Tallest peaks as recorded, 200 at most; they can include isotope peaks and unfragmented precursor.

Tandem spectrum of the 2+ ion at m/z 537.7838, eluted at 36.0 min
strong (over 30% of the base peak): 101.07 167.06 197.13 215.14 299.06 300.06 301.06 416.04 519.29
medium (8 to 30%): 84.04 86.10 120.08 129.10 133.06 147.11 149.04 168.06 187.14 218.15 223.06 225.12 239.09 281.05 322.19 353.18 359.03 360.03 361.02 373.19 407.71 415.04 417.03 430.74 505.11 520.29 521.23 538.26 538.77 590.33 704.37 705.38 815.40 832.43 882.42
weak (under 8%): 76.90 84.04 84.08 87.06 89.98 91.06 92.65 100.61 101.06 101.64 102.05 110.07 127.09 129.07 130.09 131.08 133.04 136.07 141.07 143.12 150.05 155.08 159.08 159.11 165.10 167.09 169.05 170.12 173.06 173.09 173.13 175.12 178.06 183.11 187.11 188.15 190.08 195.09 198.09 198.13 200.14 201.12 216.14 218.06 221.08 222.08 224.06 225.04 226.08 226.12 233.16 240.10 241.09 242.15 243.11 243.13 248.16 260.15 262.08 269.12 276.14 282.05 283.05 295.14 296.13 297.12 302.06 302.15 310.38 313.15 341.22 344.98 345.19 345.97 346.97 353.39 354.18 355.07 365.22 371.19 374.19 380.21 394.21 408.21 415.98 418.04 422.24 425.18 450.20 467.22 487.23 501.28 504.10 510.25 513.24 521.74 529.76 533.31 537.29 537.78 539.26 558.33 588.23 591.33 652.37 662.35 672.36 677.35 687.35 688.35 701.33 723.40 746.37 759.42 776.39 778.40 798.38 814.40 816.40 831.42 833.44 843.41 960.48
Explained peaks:
  147.11 y1
  218.15 y2
  365.22 y3
  422.24 y4
  519.29 y5
  260.15 y5++
  590.33 y6
  704.37 y7
  832.43 y8
  243.13 b2
  371.19 b3
  129.10 y1-H2O
  130.09 y1-NH3
  200.14 y2-H2O
  201.12 y2-NH3
  687.35 y7-NH3
  815.40 y8-NH3
  225.12 b2-H2O
  353.18 b3-H2O
  467.22 b4-H2O
  102.05 a1
  215.14 a2
  276.14 GFA internal
  302.15 PGF internal
  373.19 APGF internal
  84.04 E-H2O immonium
  84.08 K-NH3 immonium
  86.10 L/I immonium
  87.06 N immonium
  101.07 Q immonium
  120.08 F immonium
  216.14 a2 13C
  354.18 b3-H2O 13C
  374.19 APGF internal 13C
  520.29 y5 13C
  591.33 y6 13C
  688.35 y7-NH3 13C
  705.38 y7 13C
  833.44 y8 13C
Likeliest peptide: ELQNAPGFAK (confident)
Modifications: none
Chemical formula: C48H75N13O15
Mass error: +2.3 ppm
Bonds covered: 8 of 9
From protein: Casein kinase I (CAUS1442_LOCUS14641, A0A7R9ZSN3)
Protein's organism: Craspedostauros australis
Precursor neutral mass: 1073.553 Da
Residues the ladder does not order: E1-L2

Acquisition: Material from Craspedostauros australis was analysed. Urea/DTT frustule extract or anion-exchange purified FACs run on 6% SDS-PAGE, bands or gel pieces excised, in-gel trypsin digest; nanoLC C18 (30 or 90 min gradient) on Q Exactive HF, DDA. Recorded for this sample: material: frustule (cell wall) extract. The sample was digested using trypsin. Tandem mass spectra were obtained on Q Exactive HF.